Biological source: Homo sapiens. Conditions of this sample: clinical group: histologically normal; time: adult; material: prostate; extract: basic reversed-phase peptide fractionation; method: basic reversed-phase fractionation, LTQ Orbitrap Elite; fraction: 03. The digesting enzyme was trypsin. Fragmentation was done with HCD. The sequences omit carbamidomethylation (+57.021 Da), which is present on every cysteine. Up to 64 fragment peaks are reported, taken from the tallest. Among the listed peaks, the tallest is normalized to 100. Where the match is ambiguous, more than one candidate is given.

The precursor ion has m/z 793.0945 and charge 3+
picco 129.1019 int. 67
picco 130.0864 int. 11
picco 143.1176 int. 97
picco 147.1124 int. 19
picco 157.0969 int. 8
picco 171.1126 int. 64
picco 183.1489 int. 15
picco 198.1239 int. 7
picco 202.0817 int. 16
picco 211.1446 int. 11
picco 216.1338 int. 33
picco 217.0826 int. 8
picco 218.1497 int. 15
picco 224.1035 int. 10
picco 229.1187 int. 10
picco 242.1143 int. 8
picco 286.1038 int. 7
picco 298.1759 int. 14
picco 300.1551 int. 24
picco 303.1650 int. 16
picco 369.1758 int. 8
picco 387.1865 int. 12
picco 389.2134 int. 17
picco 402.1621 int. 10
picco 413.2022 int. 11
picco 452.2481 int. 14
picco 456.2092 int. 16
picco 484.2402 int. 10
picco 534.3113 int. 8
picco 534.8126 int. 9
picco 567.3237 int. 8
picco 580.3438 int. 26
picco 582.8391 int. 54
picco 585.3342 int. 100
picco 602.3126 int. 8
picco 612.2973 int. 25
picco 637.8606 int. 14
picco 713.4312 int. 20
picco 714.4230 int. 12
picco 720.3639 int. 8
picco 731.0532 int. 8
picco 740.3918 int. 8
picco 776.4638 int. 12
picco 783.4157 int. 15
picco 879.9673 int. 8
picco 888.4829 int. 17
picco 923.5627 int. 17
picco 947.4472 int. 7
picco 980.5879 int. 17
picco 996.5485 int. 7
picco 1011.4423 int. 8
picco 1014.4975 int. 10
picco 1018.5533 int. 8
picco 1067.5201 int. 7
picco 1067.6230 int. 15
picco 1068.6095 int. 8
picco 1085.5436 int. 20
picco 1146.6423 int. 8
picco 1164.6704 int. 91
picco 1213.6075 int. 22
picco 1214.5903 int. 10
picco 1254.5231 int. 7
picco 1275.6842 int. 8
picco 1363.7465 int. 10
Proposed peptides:
1. AVESSKPLSN(deam)AQPSGPLKPVGNAK (very high, 98%)
Modifications: deamidation on N10
Chemical formula: C103H173N29O35
Theoretical neutral mass: 2376.2649 Da
Explained intensity: 85%
Taxon: Homo sapiens
Order taken from the database: A1-V2, S5-K6, P7-L8, S9-A11, P16-L17, P19-V20, G21-N22
Identified fragments:
ion	m/z
y1-H2O+	129.10
y1-NH3+	130.09
a2+	143.12
y1+	147.11
int. VG	157.10
b2+	171.11
int. PL-CO	183.15
int. SK-H2O	198.12
int. PL	211.14
int. SK	216.13
int. ES	217.08
y2+	218.15
int. PSG-H2O	224.10
int. VE	229.12
int. PSG	242.11
int. PLS	298.18
b3+	300.16
int. SSK	303.17
b4-H2O+	369.18
b4+	387.19
y4+	389.21
int. SN(deam)AQ	402.16
int. PLSN(deam)	413.20
int. PSGPL	452.25
b5-H2O+	456.21
int. PLSN(deam)A	484.24
y11++	534.31
y11++ isotope	534.81
int. PSGPLK	580.34
y12++	582.84
y6+	585.33
b6+	602.31
int. PLSN(deam)AQ	612.30
y13-H2O++	637.86
y7+	713.43
y16++	783.42
y18-NH3++	879.97
y18++	888.48
y9+	923.56
y10+	980.59
y11+	1067.62
b11+	1085.54
y12+	1164.67
b12+	1213.61